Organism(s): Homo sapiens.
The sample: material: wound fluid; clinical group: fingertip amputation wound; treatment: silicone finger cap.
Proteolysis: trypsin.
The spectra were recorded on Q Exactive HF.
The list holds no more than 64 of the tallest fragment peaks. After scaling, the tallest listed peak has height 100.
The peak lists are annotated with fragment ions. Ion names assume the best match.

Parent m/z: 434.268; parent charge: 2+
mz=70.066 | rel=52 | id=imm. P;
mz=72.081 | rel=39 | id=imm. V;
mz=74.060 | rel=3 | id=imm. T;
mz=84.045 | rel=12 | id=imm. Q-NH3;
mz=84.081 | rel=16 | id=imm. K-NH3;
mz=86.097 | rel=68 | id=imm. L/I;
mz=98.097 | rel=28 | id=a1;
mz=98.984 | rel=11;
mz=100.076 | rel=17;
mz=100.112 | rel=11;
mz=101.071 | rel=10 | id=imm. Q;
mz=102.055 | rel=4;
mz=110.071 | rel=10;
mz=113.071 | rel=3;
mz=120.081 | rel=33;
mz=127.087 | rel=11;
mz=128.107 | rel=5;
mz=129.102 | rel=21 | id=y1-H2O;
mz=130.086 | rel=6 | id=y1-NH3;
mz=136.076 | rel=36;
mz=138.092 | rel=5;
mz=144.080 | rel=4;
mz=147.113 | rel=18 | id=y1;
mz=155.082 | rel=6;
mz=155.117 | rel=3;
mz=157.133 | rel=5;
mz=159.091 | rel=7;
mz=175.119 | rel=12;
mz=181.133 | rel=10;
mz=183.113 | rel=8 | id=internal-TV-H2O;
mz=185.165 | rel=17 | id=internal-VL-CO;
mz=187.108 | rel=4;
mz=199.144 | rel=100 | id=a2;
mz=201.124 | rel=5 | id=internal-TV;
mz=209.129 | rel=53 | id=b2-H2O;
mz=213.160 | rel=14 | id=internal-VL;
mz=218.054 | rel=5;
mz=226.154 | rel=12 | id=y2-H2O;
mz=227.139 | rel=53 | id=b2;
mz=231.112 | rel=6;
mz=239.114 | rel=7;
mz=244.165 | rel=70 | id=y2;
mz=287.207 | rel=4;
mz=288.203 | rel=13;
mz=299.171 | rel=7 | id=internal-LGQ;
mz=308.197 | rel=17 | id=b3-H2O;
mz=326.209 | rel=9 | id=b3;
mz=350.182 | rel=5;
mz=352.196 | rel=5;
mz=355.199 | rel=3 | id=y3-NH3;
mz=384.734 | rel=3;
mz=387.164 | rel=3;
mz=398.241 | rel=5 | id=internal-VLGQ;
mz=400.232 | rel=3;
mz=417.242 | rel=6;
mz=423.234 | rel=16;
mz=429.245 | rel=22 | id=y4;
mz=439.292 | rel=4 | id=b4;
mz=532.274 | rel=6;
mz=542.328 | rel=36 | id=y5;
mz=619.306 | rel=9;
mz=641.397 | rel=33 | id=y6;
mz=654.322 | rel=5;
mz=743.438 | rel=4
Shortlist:
1. [Delta:H(2)C(2)]-VTVLGQPK | 0.80
Measured neutral mass: 866.521 Da